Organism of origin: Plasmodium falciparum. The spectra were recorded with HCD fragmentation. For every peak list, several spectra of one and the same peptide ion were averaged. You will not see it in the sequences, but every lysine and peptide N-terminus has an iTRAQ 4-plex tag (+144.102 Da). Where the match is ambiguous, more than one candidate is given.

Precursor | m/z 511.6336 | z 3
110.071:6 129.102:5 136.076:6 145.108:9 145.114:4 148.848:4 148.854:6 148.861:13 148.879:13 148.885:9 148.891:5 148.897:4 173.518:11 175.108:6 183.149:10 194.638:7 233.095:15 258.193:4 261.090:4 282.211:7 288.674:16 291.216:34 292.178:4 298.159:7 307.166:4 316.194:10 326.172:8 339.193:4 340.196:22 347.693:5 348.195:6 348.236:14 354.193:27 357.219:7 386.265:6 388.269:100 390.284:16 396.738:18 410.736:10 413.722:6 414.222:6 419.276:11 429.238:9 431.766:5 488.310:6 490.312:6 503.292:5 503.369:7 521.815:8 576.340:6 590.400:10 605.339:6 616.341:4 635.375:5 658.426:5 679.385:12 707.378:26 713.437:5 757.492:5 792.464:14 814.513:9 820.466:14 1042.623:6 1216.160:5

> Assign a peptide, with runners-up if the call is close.
* RFQMIPLDPK	secure

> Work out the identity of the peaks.
145.11 → cleaved tag
194.64 → y2++
288.67 → b3++
291.22 → y1
326.17 → internal PLD
354.19 → b4++
357.22 → y5++
388.27 → y2
410.74 → b5++
503.29 → y3
576.34 → b3
679.39 → a4
707.38 → b4
713.44 → y5
792.46 → a5
820.47 → b5

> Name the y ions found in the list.
y1, y2, y3 and y5.

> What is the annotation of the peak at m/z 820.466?
m/z 820.466 is due to b5, that is, the first 5 residues (RFQMI), charge 1+.

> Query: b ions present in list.
b3, b4 and b5.